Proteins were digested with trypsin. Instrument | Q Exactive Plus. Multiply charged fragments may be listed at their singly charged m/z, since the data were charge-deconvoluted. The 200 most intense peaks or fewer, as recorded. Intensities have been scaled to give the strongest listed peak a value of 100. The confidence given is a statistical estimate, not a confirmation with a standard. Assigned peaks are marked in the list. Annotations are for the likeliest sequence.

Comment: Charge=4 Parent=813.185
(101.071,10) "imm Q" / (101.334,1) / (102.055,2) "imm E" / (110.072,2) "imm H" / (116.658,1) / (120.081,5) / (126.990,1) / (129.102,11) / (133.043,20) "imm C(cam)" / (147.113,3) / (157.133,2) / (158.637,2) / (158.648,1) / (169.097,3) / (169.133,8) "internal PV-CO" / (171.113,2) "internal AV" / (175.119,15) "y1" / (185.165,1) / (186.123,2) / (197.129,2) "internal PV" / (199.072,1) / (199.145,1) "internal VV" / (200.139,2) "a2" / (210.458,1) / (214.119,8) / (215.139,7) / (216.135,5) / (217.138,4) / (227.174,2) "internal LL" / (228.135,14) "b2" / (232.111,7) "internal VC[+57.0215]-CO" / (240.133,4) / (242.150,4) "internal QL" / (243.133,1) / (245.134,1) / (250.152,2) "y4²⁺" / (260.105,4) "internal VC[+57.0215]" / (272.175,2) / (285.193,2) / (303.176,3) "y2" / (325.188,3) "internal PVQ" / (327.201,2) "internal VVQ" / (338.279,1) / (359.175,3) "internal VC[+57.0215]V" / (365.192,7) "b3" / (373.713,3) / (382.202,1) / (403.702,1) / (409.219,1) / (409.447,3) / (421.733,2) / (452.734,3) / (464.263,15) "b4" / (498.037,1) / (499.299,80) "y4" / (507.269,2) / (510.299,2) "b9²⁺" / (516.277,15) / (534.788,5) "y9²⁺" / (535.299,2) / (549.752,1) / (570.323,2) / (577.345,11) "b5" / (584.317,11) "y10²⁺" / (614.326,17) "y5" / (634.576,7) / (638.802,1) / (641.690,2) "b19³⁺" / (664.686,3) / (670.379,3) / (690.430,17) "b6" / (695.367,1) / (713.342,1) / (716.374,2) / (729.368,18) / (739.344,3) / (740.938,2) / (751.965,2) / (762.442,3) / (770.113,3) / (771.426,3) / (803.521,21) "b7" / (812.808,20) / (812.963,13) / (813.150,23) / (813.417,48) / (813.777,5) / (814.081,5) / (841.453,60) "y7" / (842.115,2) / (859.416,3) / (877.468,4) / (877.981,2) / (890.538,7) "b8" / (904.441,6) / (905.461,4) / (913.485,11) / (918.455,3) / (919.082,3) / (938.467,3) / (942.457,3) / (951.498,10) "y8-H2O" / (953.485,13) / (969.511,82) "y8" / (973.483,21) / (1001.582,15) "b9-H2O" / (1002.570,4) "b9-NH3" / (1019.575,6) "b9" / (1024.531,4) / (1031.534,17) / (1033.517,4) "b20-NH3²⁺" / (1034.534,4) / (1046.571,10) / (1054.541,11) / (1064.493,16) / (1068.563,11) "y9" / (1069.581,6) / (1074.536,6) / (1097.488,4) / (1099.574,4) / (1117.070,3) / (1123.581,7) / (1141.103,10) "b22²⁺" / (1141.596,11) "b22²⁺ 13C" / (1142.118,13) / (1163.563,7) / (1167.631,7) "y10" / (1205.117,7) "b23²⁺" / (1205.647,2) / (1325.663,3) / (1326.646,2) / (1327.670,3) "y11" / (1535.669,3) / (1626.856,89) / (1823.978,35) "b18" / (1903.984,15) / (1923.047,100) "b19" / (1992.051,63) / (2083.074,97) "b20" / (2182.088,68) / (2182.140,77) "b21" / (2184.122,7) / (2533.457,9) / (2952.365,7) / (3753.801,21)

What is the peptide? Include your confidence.
1. NIHVLLLSEPGASGHINAVC[+57.0215]VVQLNDPVQR | 0.99

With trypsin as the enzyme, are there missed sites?
The peptide contains none.

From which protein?
C2 domain-containing protein 2 (C2CD2, Q9Y426), residues 269 to 298.

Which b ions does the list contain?
b2, b3, b4, b5, b6, b7, b8, b9, b18, b19, b20, b21, b22 and b23.